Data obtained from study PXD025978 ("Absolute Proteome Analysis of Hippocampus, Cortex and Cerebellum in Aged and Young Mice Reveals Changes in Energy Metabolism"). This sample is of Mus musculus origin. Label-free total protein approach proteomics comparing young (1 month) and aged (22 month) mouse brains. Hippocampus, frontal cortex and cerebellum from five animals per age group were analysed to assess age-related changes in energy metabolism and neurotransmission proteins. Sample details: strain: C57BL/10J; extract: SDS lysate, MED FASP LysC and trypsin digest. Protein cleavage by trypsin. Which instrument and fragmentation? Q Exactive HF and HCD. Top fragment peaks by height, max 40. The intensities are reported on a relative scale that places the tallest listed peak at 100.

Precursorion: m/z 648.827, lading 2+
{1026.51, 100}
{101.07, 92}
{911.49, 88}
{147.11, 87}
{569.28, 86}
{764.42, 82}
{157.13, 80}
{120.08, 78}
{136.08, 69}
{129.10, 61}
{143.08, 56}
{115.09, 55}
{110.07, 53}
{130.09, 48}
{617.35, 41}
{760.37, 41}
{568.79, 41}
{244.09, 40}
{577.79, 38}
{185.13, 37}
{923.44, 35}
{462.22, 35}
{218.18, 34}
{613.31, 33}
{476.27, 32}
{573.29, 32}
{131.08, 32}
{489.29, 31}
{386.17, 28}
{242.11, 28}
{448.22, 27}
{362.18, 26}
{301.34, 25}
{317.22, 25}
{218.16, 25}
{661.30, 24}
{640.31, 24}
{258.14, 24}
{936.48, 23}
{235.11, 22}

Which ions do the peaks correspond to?
101.07 imm(Q), 115.09 a(2), 120.08 imm(F), 129.10 y(1)-H2O, 130.09 y(1)-NH3, 143.08 b(2), 147.11 y(1), 244.09 internal QD, 386.17 b(4), 489.29 y(3), 568.79 y(8)-H2O(2+), 569.28 y(8)-NH3(2+), 577.79 y(8)(2+), 613.31 y(9)(2+), 617.35 y(4), 640.31 p-NH3(2+), 764.42 y(5), 911.49 y(6), 1026.51 y(7)

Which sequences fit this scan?
AAQDFFQRWK 99%

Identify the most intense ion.
m/z 1026.51 is labelled y(7), which refers to the last 7 residues (DFFQRWK), charge 1+.